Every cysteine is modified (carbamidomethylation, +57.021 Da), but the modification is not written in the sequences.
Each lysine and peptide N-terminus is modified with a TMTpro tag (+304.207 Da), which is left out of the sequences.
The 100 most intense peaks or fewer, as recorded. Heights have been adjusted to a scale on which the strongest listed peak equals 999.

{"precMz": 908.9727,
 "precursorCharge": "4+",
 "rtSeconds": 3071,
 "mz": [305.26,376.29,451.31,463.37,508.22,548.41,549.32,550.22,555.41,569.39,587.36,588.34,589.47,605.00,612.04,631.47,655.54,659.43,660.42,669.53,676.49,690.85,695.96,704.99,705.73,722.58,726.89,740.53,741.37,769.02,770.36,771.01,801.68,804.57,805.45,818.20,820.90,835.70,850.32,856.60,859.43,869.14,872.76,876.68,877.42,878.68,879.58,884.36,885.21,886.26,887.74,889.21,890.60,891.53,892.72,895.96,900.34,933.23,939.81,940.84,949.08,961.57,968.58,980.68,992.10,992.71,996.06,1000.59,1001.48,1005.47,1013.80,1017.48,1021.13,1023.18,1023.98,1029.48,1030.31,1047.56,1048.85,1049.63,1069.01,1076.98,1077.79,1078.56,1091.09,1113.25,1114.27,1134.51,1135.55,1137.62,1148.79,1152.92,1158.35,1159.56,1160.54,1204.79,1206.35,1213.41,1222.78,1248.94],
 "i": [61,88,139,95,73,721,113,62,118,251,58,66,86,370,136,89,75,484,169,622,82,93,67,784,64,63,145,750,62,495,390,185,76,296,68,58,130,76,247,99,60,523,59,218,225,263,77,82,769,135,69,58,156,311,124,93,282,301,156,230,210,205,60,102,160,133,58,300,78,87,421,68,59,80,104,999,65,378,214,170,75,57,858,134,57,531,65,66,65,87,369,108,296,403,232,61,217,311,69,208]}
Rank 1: ASPVPEDHAEAAGAEQGGDSTEGNAKPK
Estimated probability: 0.99
Elemental formula: C135[13C]21H249N37[15N]6O55
Theoretical neutral mass: 3631.8536 Da
Protein match: Opioid growth factor receptor-like protein 1 (Ogfrl1, Q4KLH3)
Residues: 64-91
Order taken from the database: P3-V4, P5-D7, G18-D19, T21-E22, G23-A25
Peak assignments: 376.29 = b1, 451.31 = y1, 463.37 = b2, 548.41 = y2, 549.32 = y2 isotope, 569.39 = b8^2+, 605.00 = b9^2+, 612.04 = y6^2+, 631.47 = a4, 659.43 = b4, 660.42 = b4 isotope, 669.53 = b10^2+, 676.49 = y7^2+ or y14^3+, 704.99 = b11^2+, 740.53 = b12^2+, 769.02 = b13^2+, 804.57 = b14^2+, 856.60 = y11^2+, 869.14 = b15^2+, 878.68 = y21^3+, 933.23 = b16^2+, 949.08 = y13^2+, 961.57 = b17^2+, 980.68 = y3, 1000.59 = b7, 1001.48 = b7 isotope, 1013.80 = y14^2+, 1029.48 = b26^3+, 1047.56 = b19^2+, 1077.79 = y16^2+, 1091.09 = b20^2+, 1113.25 = y17^2+, 1137.62 = b8, 1148.79 = y18^2+, 1206.35 = b22^2+, 1213.41 = y19^2+, 1222.78 = y6, 1248.94 = y20^2+

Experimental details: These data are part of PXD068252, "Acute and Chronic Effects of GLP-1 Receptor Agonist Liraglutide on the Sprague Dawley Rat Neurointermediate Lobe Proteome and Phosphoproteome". The sample was obtained from Rattus norvegicus. Recorded for this sample: material: neurointermediate lobe of pituitary; strain: Sprague Dawley; fraction: 12. Protease for the digest: trypsin. Peptides were fragmented with CID and the spectra were recorded on Orbitrap Fusion Lumos. Fragment masses are of low resolution, good to about 0.5 m/z.